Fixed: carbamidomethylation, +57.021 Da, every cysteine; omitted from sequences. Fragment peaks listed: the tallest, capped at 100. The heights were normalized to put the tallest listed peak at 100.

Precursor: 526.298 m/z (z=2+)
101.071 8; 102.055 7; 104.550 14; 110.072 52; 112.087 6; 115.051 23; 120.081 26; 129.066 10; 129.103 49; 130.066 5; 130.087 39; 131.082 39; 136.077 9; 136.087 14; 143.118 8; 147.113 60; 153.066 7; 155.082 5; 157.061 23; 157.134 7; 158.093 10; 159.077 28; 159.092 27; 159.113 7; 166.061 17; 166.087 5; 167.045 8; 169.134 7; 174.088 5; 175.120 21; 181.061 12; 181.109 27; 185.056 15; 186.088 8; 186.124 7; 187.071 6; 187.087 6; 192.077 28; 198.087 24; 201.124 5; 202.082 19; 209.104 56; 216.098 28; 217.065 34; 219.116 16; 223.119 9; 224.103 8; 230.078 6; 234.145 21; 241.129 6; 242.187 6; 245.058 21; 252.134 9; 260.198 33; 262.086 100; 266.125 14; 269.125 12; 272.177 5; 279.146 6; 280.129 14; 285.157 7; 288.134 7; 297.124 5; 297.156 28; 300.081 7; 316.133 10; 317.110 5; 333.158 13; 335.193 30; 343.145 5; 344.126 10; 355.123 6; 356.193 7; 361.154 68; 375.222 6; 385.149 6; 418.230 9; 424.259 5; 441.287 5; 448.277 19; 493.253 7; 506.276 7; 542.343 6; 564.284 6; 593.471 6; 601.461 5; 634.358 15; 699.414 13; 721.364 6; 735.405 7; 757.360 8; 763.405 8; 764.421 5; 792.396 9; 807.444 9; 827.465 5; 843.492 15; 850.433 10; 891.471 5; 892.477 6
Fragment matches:
  110.072 imm(H)
  129.103 y1-H2O
  130.087 y1-NH3
  147.113 y1
  181.109 a2
  209.104 b2
  242.187 y2-H2O
  260.198 y2
  266.125 b3
  285.157 int(GLN)
  356.193 int(GLNA)
  375.222 y3
  493.253 b5
  564.284 b6
  792.396 b8
  843.492 y8
Best candidate: AHGLNALDIK
Est. probability: 0.99
Modified residues: none
Chemical formula: C46H78N14O14
Theoretical neutral mass: 1050.5822 Da
Explained intensity: 26%
Bond coverage: 7 of 9
From protein: Saccharopine dehydrogenase (L490_3943, A0ABR4RAM7)
Precursor neutral mass: 1050.581 Da
Order not fixed by the main ion series: A1-H2, L4-N5

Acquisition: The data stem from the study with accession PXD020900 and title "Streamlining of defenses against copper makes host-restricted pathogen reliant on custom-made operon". The specimen is from Bordetella bronchiseptica. Recorded for this sample: material: cells; medium: Stainer-Scholte medium. The protease used was trypsin. The instrument was Q Exactive.